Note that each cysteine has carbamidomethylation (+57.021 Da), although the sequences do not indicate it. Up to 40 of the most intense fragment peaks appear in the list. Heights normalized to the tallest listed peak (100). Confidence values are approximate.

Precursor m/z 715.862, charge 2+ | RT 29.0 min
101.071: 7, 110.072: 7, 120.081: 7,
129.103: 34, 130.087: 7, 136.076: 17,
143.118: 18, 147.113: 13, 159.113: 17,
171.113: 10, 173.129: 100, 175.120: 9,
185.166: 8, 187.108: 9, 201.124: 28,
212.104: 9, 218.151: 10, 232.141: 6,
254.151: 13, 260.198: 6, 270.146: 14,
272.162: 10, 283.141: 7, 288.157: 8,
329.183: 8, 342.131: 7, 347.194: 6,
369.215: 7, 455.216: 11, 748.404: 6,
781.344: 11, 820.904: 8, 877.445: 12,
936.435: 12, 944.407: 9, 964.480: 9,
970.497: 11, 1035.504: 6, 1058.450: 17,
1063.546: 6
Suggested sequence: NPALVHEFYNAR
Estimated confidence: 90%
Next best: nothing close
Formula: C65H95N19O18 | Explained intensity: 14%
Labelled peaks:
immonium Y	136.076
y7	936.435
b2	212.104
y1	175.120
immonium H	110.072
b3	283.141
immonium F	120.081
y8	1035.504

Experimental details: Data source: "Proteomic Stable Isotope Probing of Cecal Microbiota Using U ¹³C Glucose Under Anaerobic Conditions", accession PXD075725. Conditions of this sample: organism: mouse cecal microbiota; treatment: 100% U-13C glucose labelling; medium: deoxygenated M9 medium with 0.3 g/L sodium thioglycolate; setting: anaerobic incubation. The digest was prepared with trypsin. Note that the data were acquired on Orbitrap Fusion Lumos with HCD fragmentation.